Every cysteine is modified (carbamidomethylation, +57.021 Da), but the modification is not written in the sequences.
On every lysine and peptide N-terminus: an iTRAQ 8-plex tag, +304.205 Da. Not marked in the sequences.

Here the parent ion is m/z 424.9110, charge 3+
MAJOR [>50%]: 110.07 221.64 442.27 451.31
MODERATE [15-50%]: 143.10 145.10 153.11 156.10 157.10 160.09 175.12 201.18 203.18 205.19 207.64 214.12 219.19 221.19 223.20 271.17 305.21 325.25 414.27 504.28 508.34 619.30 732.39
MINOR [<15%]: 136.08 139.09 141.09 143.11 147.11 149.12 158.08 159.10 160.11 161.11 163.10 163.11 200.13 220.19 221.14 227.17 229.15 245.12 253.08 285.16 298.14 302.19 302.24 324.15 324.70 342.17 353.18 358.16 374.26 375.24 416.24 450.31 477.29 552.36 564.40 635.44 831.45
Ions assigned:
175.12: y1
375.24: y3
504.28: y4
619.30: y5
732.39: y6
831.45: y7
442.27: b1
221.64: b1++
271.17: b2++
245.12: y2-NH3
414.27: a1
358.16: int(LDE)
110.07: immonium H
305.21: whole tag
Best candidate: HVLDEISR (prob. 0.99)
Modifications: only the fixed ones
Bonds covered: 6 of 7
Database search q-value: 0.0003
Species: Penaeus vannamei
Observed mass: 1271.711 Da
Order taken from the database: I6-S7

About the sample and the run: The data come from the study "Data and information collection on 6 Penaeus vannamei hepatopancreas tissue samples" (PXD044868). This sample is of Penaeus vannamei origin. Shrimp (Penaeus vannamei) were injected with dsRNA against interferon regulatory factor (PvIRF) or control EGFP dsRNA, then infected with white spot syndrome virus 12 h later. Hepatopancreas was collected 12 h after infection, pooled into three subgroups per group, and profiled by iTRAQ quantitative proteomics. The proteins had been digested by trypsin. These spectra were measured on Q Exactive HF.